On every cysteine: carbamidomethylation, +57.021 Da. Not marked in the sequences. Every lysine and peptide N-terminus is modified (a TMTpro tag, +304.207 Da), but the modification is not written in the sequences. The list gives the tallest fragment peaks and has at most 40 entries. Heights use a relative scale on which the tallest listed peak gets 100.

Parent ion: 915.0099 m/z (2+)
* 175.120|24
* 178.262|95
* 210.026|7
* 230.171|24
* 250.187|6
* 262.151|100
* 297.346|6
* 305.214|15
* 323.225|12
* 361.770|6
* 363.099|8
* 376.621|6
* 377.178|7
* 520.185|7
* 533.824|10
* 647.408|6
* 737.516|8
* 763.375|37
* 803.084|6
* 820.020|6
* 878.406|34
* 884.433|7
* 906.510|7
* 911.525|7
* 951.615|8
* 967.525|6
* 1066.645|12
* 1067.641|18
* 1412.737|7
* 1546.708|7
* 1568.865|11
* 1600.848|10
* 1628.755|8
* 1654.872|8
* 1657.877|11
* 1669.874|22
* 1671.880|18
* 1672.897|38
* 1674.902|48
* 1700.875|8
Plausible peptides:
* KVDDIICDSR (almost certain)
Modified residues: only the fixed ones
Theoretical neutral mass: 1828.0010 Da
Precursor error: +2.3 ppm
Share of listed intensity explained: 40%
Bonds covered: 6 of 9
Protein's organism: Mus musculus
Observed mass: 1828.005 Da
Order not shown by the fragments: V2-D3, I5-C7
Fragment annotation:
* 175.120|24 [y1]
* 178.262|95 [n/a]
* 210.026|7 [n/a]
* 230.171|24 [n/a]
* 250.187|6 [n/a]
* 262.151|100 [y2]
* 297.346|6 [n/a]
* 305.214|15 [intact tag]
* 323.225|12 [n/a]
* 361.770|6 [n/a]
* 363.099|8 [CDS internal]
* 376.621|6 [n/a]
* 377.178|7 [y3]
* 520.185|7 [y4-NH3]
* 533.824|10 [n/a]
* 647.408|6 [n/a]
* 737.516|8 [b1]
* 763.375|37 [y6]
* 803.084|6 [n/a]
* 820.020|6 [n/a]
* 878.406|34 [y7]
* 884.433|7 [n/a]
* 906.510|7 [parent-NH3++]
* 911.525|7 [n/a]
* 951.615|8 [b3]
* 967.525|6 [n/a]
* 1066.645|12 [b4]
* 1067.641|18 [n/a]
* 1412.737|7 [n/a]
* 1546.708|7 [n/a]
* 1568.865|11 [n/a]
* 1600.848|10 [n/a]
* 1628.755|8 [n/a]
* 1654.872|8 [b9]
* 1657.877|11 [n/a]
* 1669.874|22 [n/a]
* 1671.880|18 [n/a]
* 1672.897|38 [n/a]
* 1674.902|48 [n/a]
* 1700.875|8 [n/a]

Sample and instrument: Origin (species): Mus musculus. Sample details: material: heart. Protein digestion was performed with trypsin. Instrument used: Orbitrap Fusion Lumos. Fragmentation used: HCD.